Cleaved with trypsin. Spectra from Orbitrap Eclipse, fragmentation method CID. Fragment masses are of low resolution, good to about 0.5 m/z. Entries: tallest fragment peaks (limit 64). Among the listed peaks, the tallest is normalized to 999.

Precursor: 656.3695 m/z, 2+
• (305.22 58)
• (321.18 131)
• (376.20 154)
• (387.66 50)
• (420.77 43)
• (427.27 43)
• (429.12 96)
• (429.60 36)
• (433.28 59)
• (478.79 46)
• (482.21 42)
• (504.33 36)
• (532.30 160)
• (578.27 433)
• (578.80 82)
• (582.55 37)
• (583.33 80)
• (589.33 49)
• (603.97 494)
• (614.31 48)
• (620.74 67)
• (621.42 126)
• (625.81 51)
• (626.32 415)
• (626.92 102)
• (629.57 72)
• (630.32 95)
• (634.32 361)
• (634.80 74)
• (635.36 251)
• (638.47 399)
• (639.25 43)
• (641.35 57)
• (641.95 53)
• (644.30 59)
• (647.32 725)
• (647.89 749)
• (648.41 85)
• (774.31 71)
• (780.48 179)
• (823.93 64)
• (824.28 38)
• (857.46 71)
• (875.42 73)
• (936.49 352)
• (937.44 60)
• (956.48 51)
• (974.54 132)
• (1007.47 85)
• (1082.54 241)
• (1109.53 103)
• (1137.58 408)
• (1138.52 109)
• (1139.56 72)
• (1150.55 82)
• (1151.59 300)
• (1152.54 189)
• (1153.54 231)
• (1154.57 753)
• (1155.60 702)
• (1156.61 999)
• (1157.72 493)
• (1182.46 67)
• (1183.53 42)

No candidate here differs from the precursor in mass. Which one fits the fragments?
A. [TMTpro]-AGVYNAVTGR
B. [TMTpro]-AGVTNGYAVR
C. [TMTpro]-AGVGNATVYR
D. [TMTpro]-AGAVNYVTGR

C = [TMTpro]-AGVGNATVYR.

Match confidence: confident, 99%
Matched peaks:
mz,ion
305.22,y5^2
321.18,y2-NH3
376.20,b1
433.28,b2
504.33,a3
532.30,b3
589.33,b4
647.32,prec-H2O^2
774.31,b6
780.48,y7
857.46,b7-H2O
875.42,b7
936.49,y9
937.44,y9 M+1
956.48,b8-H2O
974.54,b8
1137.58,b9
1138.52,b9 M+1